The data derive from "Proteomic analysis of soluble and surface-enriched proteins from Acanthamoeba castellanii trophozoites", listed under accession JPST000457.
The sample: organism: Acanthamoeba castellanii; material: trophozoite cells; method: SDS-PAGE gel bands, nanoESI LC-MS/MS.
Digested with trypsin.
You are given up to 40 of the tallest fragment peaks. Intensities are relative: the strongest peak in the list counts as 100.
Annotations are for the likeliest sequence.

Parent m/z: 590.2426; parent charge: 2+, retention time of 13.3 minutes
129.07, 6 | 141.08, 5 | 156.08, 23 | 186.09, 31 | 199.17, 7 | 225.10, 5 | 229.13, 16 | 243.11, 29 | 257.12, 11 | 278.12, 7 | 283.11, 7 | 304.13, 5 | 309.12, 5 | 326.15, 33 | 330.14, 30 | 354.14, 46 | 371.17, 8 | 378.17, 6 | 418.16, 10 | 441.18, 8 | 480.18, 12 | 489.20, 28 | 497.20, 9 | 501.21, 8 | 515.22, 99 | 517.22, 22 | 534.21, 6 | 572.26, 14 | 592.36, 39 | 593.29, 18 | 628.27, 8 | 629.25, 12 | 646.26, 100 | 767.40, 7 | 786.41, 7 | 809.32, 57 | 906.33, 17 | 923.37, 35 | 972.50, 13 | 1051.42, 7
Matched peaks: 156.08: y1; 243.11: y2; 330.14: y3; 515.22: y5; 646.26: y6; 809.32: y7; 923.37: y8; 1051.42: y10; 186.09: b3; 257.12: b4; 371.17: b5; 225.10: y2-H2O; 441.18: y4-NH3; 497.20: y5-H2O; 906.33: y8-NH3; 517.22: y10-H2O 2+; 354.14: b5-NH3
Peptide: AGGANYMGQSSH
Confidence in the match: very high
Modifications: none | Theoretical neutral mass: 1178.4775 Da | Precursor error: -5.8 ppm | Share of listed intensity explained: 66% | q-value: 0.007